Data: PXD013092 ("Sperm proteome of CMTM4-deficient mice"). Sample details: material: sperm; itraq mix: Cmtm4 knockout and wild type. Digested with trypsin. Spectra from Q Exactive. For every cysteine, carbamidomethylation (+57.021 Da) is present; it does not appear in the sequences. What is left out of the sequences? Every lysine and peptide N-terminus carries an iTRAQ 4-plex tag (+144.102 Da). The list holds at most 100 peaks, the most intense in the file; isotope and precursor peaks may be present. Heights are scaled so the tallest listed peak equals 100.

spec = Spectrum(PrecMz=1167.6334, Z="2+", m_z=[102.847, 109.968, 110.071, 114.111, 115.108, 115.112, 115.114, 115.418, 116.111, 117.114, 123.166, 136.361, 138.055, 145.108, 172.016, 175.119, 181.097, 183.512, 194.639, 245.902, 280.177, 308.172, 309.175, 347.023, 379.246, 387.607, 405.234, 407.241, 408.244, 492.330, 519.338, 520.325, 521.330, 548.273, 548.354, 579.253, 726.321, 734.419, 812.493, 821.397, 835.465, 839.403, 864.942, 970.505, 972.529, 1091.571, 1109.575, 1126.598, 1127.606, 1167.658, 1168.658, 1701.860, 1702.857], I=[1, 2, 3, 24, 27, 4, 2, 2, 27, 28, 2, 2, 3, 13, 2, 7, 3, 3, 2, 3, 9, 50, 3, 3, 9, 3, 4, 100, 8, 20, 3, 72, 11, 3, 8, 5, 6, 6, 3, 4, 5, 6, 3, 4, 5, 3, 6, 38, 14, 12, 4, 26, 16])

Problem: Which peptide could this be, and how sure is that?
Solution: YVIIPTTFEPGHTGEFLLR (prob. 0.99)

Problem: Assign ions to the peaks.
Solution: 175.119 -> y1 +R, 548.354 -> y4 +FLL, 734.419 -> y6 +GE, 835.465 -> y7 +T, 972.529 -> y8 +H, 1126.598 -> y10 +PG, 1701.860 -> y15, 308.172 -> b1 +Y, 407.241 -> b2 +V, 520.325 -> b3 +I, 1109.575 -> y10-17, 280.177 -> a1, 379.246 -> a2, 492.330 -> a3, 579.253 -> int(PGHTGE), 110.071 -> Imm-H, 145.108 -> intact tag, 114.111 -> reporter ion, 115.108 -> reporter ion, 115.112 -> reporter ion, 115.114 -> reporter ion, 116.111 -> reporter ion, 117.114 -> reporter ion, 309.175 -> b1 iso1, 408.244 -> b2 iso1, 521.330 -> b3 iso1, 1127.606 -> y10 iso1, 1702.857 -> y15 iso1

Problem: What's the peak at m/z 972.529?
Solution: The ion at m/z 972.529 is y8, corresponding to the last 8 residues (HTGEFLLR), charge 1+.

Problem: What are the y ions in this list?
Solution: y1, y4, y6, y7, y8, y10 and y15.

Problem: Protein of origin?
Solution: Calpain-5 (Capn5, O08688), residues 468 to 486.

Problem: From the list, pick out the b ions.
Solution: b1, b2 and b3.